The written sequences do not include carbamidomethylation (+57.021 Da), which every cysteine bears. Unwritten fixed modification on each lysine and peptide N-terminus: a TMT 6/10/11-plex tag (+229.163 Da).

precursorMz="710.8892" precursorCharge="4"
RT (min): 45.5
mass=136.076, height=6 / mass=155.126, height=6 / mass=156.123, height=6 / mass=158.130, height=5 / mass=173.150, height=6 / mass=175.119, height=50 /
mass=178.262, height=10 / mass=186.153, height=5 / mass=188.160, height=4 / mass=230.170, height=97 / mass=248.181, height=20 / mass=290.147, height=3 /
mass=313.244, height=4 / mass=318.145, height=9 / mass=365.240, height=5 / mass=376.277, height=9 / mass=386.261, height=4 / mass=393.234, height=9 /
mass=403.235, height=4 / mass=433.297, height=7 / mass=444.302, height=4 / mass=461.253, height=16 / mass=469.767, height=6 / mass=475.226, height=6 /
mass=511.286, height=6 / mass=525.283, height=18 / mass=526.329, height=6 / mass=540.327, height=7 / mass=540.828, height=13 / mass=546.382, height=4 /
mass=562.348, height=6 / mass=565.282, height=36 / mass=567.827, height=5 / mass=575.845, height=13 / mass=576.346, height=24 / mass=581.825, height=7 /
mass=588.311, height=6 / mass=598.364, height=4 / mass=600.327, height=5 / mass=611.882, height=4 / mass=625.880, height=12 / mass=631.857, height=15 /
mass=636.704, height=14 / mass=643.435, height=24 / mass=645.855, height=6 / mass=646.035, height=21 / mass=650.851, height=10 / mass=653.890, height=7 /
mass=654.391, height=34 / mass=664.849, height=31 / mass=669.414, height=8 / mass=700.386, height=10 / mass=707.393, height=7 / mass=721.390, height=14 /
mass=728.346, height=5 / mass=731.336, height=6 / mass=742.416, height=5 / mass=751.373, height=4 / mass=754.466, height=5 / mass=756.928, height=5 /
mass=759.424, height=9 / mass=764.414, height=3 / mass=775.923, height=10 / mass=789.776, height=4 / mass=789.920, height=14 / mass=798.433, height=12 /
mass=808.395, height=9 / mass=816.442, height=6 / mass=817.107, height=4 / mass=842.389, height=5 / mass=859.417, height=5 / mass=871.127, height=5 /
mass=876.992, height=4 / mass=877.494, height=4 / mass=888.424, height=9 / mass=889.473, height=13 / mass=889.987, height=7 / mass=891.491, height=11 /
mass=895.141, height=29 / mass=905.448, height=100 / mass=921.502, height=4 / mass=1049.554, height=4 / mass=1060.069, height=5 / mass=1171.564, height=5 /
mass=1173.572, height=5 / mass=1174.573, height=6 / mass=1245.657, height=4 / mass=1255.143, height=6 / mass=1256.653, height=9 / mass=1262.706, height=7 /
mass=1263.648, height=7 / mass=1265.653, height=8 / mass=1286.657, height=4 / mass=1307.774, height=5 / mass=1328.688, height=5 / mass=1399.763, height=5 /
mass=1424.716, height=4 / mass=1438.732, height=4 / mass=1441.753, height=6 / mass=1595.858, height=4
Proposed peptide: YGDYNKEIHKPGYLANDR
How sure: secure, 99%
PTMs: only the fixed ones | Calculated monoisotopic mass: 2839.5226 Da | Error: +1.8 ppm | Explained intensity: 48% | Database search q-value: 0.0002
Assigned peaks: imm. Y = 136.076; y1 = 175.119; tag ion = 230.170; y2 = 290.147; int. PGY = 318.145; a1 = 365.240; b1 = 393.234; y4 = 475.226; b3 = 565.282; y5 = 588.311; b6(2+) = 600.327; y9(2+) = 631.857; b10(3+) = 646.035; b7(2+) = 664.849; y10(2+) = 700.386; b8(2+) = 721.390; b4 = 728.346; y6 = 751.373; y11(2+) = 756.928; y15(3+) = 759.424; int. YNKE = 764.414; b9(2+) = 789.920; y7 = 808.395; b5 = 842.389; y8-NH3 = 888.424; b17(3+) = 889.473; y8 = 905.448; y9 = 1262.706; b7 = 1328.688; y10 = 1399.763
Likely co-fragmented peptide: LTPQHDQIQAQPLGK (3+), giving y1 = 376.277; y2 = 433.297; b2 = 444.302; y3 = 546.382; y4 = 643.435; b4 = 669.414; b6 = 921.502; b7 = 1049.554

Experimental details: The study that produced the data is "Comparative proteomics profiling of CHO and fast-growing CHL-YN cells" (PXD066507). Sampled organism(s): Cricetulus griseus. The study compares the proteomes of antibody-producing Chinese hamster lung (CHL-YN) cells, antibody-producing CHO-K1 cells and Chinese hamster lung tissue. The aim is to find which features of the fast-growing CHL-YN host come from the tissue and which are unique to the cell line. Biological triplicates of each group were TMT10plex-labelled, pooled and fractionated into 24 fractions, so each run holds all groups. Conditions of this sample: tmt channels: CHO-K1-IgG cells, CHL-YN-IgG cells, lung tissue (triplicates); fraction: 12. The proteins had been digested by trypsin. Acquired on Orbitrap Fusion Lumos with HCD.